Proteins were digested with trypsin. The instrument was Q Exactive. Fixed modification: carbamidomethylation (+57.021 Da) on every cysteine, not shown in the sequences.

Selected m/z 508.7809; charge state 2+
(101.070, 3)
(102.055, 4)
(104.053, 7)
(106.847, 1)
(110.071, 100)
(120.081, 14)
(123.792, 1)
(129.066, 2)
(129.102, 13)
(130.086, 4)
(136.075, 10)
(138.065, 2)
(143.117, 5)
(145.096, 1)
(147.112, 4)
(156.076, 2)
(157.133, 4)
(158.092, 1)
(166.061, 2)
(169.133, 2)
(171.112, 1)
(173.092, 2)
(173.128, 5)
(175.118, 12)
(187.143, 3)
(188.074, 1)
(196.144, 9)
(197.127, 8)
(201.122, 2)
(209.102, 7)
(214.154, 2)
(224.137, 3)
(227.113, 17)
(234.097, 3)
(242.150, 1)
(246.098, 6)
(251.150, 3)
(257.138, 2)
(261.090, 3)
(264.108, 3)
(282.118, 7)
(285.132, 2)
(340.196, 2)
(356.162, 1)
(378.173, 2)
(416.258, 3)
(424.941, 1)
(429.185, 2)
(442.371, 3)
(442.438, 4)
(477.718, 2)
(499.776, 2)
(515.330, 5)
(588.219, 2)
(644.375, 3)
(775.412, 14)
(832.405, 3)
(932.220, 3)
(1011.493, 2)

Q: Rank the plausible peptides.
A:
1. QLMEVIQR | 99%

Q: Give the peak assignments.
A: 101.07 (a1) | 102.06 (imm E) | 104.05 (imm M) | 158.09 (y1-NH3) | 175.12 (y1) | 214.15 (a2) | 224.14 (b2-H2O) | 242.15 (b2) | 356.16 (b3-NH3) | 416.26 (y3) | 499.78 (p-H2O++) | 515.33 (y4) | 644.38 (y5) | 775.41 (y6)

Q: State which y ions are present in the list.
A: y1, y3, y4, y5 and y6.

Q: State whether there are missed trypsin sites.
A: None present.

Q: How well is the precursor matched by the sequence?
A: The computed m/z is 508.7815; the error is therefore -1.2 ppm.